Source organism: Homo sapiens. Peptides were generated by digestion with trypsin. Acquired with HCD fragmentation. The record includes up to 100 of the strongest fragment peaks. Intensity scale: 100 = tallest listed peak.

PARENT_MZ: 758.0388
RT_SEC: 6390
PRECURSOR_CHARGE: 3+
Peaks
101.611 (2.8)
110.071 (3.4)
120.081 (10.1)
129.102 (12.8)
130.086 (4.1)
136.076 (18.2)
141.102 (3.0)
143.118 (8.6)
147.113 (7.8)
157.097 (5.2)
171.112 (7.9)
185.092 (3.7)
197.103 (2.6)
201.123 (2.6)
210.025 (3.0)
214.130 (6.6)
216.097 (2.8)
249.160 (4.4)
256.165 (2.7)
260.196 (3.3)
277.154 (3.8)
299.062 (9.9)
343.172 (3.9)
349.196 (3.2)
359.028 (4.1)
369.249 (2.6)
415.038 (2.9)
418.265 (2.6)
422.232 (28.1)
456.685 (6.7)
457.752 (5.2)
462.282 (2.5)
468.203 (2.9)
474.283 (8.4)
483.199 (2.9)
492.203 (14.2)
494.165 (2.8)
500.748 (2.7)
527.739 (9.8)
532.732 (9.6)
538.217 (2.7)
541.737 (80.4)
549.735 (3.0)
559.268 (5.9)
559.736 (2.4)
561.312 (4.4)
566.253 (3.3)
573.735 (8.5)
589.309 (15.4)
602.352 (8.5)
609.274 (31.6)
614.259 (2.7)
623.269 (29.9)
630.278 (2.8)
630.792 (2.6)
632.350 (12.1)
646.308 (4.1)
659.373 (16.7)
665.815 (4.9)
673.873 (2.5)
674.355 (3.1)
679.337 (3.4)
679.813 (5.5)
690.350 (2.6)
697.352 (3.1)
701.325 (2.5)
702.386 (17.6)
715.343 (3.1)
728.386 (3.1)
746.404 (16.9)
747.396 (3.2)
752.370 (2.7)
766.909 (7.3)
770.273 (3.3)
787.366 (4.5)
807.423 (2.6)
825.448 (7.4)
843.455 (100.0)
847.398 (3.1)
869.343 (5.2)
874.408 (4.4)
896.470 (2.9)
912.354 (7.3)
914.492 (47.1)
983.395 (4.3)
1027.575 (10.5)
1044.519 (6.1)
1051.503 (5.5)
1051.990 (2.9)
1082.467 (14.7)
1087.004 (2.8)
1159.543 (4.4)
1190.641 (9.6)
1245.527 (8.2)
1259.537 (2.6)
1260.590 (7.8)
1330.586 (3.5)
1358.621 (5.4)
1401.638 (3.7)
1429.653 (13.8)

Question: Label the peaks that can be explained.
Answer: 147.113 [y1] | 260.196 [y2] | 418.265 [y4] | 602.352 [y6] | 659.373 [y7] | 746.404 [y8] | 843.455 [y9] | 422.232 [y9 2+] | 914.492 [y10] | 457.752 [y10 2+] | 1027.575 [y11] | 1190.641 [y12] | 673.873 [y13 2+] | 702.386 [y14 2+] | 766.909 [y15 2+] | 1051.503 [y19 2+] | 171.112 [b2] | 474.283 [b4] | 589.309 [b5] | 869.343 [b7] | 1082.467 [b9] | 541.737 [b9 2+] | 1245.527 [b10] | 623.269 [b10 2+] | 1358.621 [b11] | 679.813 [b11 2+] | 1429.653 [b12] | 129.102 [y1-H2O] | 130.086 [y1-NH3] | 201.123 [y4-NH3 2+] | 728.386 [y8-H2O] | 825.448 [y9-H2O] | 532.732 [b9-H2O 2+] | 614.259 [b10-H2O 2+] | 143.118 [a2] | 561.312 [a5] | 752.370 [precursor-NH3 3+] | 157.097 [int PS-CO] | 185.092 [int PS] | 214.130 [int GR] | 249.160 [int YL-CO] | 277.154 [int YL] | 343.172 [int EGR] | 494.165 [int C[+47.9847]EGR] | 120.081 [immonium F] | 136.076 [immonium Y]

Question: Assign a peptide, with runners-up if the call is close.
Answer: VAFRDC[+47.9847]EGRYLAPSGPSGTLK
Est. probability: 90%
Next best: none close